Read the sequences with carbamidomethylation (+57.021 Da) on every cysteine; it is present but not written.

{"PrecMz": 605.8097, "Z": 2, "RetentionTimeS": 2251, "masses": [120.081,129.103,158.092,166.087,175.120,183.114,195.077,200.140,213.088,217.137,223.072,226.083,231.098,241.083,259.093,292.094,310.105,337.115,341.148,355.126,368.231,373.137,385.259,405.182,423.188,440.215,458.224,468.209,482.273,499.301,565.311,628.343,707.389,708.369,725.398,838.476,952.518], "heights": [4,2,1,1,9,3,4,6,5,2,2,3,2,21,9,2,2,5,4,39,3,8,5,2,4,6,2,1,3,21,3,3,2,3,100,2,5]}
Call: EENIPENPLR
Chance of being right: 99%
Modified residues: none
Molecular formula: C51H83N15O19
Calculated monoisotopic mass: 1209.5990 Da
Share of listed intensity explained: 81%
Bonds covered: 7 of 9
Protein: Signal transducer and activator of transcription 2 (STAT2, P52630)
Taxon: Homo sapiens
Order taken from the database: P8-L9
Explained peaks:
  725.398 y6
  355.126 b3-H2O
  499.301 y4
  241.083 b2-H2O
  259.093 b2
  175.120 y1
  373.137 b3
  385.259 y3
  952.518 y8
  341.148 internal-PEN
  482.273 y4-NH3
  708.369 y6-NH3
  368.231 y3-NH3
  628.343 y5
  231.098 a2
  838.476 y7
  707.389 y6-H2O
  468.209 b4-H2O
  158.092 y1-NH3

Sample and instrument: Species sampled: Homo sapiens. Fragmentation technique: HCD.